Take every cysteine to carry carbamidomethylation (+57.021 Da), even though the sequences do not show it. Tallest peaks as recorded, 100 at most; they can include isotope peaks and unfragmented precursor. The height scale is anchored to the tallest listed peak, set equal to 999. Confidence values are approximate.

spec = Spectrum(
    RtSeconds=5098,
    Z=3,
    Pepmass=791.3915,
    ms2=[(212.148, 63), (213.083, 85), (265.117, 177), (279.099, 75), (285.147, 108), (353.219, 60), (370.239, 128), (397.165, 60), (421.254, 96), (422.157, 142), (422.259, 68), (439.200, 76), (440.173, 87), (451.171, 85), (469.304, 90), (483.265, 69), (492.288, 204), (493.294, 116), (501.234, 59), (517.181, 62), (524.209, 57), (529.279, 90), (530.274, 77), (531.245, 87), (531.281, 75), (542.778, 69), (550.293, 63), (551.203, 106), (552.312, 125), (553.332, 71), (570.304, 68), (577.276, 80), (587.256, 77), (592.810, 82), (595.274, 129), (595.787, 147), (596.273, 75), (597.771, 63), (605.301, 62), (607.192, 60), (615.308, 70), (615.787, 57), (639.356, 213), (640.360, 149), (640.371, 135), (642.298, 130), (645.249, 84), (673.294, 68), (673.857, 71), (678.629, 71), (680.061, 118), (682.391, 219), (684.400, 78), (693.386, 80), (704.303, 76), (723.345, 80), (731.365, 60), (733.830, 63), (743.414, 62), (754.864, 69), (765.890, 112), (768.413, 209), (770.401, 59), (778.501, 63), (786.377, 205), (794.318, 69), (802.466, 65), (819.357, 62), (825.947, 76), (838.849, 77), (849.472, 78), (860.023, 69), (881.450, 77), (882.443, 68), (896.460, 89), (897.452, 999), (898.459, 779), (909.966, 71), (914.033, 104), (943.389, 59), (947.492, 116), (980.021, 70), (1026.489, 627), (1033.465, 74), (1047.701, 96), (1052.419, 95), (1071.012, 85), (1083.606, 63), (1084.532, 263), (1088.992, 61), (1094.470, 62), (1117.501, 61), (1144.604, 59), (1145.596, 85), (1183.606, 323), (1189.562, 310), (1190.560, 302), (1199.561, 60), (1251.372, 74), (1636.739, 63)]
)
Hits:
1. NAVINGITDWVYEEEFAFVR 90%
Chemical formula: C110H158N26O33
Calculated mass: 2371.1485 Da
Share of listed intensity explained: 45%
Cleavages seen: 9 of 19
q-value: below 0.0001
Order taken from the database: N1-I7, T8-W10, F18-R20
Fragment assignments: 421.254 (y3), 492.288 (y4), 639.356 (y5), 768.413 (y6), 897.452 (y7), 1026.489 (y8), 1189.562 (y9), 595.274 (y9++), 682.391 (b7), 1084.532 (b10), 1183.606 (b11), 786.377 (y12-H2O++), 881.450 (b9-NH3), 422.157 (internal YEE), 493.294 (y4 iso1), 640.360 (y5 iso1), 898.459 (y7 iso1), 1190.560 (y9 iso1)

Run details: Sample organism: Flavobacterium johnsoniae. Sample conditions: medium: CYE medium. Peptides were produced with trypsin as the protease. The instrument used was timsTOF Pro.